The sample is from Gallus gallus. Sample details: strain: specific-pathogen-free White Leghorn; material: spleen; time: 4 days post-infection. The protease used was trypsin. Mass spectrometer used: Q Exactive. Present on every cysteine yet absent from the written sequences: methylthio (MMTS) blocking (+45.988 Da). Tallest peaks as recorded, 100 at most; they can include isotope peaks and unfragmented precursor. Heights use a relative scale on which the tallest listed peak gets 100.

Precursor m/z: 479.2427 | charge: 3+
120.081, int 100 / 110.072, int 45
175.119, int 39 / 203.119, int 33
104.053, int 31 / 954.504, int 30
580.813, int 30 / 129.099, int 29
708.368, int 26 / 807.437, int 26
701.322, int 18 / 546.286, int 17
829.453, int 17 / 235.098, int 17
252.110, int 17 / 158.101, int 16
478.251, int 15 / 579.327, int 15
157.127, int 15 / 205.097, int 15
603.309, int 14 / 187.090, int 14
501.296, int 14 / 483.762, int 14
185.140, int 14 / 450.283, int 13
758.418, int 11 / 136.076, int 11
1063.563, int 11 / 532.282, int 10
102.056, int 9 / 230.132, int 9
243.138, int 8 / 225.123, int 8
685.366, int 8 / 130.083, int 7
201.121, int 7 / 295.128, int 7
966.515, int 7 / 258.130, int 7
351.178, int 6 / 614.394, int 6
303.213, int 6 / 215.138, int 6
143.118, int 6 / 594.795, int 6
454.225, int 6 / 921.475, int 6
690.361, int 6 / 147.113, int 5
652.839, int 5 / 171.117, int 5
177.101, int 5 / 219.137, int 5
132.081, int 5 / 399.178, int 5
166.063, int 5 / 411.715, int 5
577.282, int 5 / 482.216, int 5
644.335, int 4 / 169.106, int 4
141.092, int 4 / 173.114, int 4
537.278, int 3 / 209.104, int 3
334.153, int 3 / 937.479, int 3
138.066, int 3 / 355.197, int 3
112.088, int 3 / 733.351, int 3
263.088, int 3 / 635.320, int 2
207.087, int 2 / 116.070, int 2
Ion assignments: [(175.12, "y1"), (303.21, "y2"), (450.28, "y3"), (579.33, "y4"), (708.37, "y5"), (807.44, "y6"), (954.50, "y7"), (546.29, "y8^2+"), (603.31, "y9^2+"), (652.84, "y10^2+"), (482.22, "b4"), (690.36, "y5-18"), (937.48, "y7-17"), (537.28, "y8-18^2+"), (594.80, "y9-17^2+"), (644.34, "y10-17^2+"), (203.12, "a2"), (454.23, "a4"), (252.11, "int NH"), (351.18, "int VNH"), (399.18, "int NHF"), (102.06, "immonium E"), (104.05, "immonium M"), (110.07, "immonium H"), (112.09, "immonium R-17"), (120.08, "immonium F")]
Ranked matches:
  MVNHFVEEFKR, 0.99
Modified residues: none; Molecular formula: C65H98N18O17S; Theoretical neutral mass: 1434.7078 Da; Precursor error: -1.1 ppm; Intensity explained: 52%; Backbone bonds with an ion: 10 of 10; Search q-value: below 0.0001; Residues the ladder does not order: none
Probable co-eluting peptide: FGAPPHAGGGIGLER (3+, m/z 479.25): b2 205.10, y8 758.42, y9 829.45, y10 966.52, y11 1063.56